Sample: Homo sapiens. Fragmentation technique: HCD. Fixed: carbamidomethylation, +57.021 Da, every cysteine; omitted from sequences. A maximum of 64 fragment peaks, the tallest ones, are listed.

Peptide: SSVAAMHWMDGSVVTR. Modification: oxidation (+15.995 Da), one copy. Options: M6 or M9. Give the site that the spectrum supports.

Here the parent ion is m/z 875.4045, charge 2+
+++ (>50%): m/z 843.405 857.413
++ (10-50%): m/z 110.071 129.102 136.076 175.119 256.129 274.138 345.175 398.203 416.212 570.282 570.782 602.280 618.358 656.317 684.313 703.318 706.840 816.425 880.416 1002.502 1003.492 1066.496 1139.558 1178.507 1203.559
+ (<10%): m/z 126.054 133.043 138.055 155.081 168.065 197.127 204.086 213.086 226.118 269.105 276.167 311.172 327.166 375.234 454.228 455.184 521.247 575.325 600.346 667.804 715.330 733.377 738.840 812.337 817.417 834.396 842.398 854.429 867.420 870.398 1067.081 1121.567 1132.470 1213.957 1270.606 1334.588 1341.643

ion(s): y10^2 at 602.280, b7 at 684.313 and y9 at 1066.496 | fits: M9 | does not fit: M6. The modified site is M9, giving SSVAAMHWM(ox)DGSVVTR.

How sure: 0.99
Fragment assignments:
immonium H 110.071
y1 175.119
b3-H2O 256.129
internal MH 269.105
b3 274.138
y2 276.167
b4-H2O 327.166
b4 345.175
y3 375.234
b5-H2O 398.203
b5 416.212
internal MHW 455.184
y10-CH4SO^2 570.282
y10-CH4SO^2 13C 570.782
y6-H2O 600.346
y10^2 602.280
y6 618.358
a7 656.317
y11^2 667.804
b7 684.313
y12^2 703.318
y13-CH4SO^2 706.840
y7 733.377
y13^2 738.840
a8 842.398
precursor-CH4SO^2 843.405
b8 870.398
y8 880.416
y9-CH4SO 1002.502
y9 1066.496
b10 1132.470
y10-CH4SO 1139.558
y10 1203.559
y11 1334.588